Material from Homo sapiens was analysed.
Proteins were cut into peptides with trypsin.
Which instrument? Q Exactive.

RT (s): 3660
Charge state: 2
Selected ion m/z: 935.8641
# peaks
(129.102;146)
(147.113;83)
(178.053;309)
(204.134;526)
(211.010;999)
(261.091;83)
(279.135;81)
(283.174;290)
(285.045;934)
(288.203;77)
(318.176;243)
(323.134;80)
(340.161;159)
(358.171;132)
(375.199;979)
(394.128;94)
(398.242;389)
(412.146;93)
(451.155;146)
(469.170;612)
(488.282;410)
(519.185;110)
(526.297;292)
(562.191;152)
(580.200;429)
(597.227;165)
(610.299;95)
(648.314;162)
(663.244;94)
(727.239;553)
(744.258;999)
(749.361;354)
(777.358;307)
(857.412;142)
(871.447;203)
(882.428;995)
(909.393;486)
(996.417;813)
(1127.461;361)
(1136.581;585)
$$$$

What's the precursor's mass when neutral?
Subtract 1.00728 from the m/z and multiply the result by 2: 1869.714 Da.

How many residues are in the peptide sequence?
17 residues in total.

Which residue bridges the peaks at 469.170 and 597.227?
Observed 128.057, residue mass 128.059, matched to glutamine (Q).

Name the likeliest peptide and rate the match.
[Gln->pyro-Glu]-QGENGQM[Oxidation]MSC[Carbamidomethyl]TC[Carbamidomethyl]LGNGK
ID confidence: 0.99
Could also be: -

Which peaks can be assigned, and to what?
129.10 -> y1-H2O; 147.11 -> y1; 204.13 -> y2; 318.18 -> y3; 358.17 -> y4-NH3; 375.20 -> y4; 412.15 -> b4; 451.16 -> b5-H2O; 469.17 -> b5; 488.28 -> y5; 580.20 -> b6-NH3; 597.23 -> b6; 648.31 -> y6; 727.24 -> b7-NH3; 744.26 -> b7; 749.36 -> y7; 909.39 -> y8; 996.42 -> y9; 1127.46 -> y10

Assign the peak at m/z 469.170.
That's b5 at m/z 469.170, in other words the first 5 residues (QGENG), charge 1+.

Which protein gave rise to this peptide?
Fibronectin (FN1, P02751), residues 2358 to 2374.

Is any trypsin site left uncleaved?
The peptide contains none.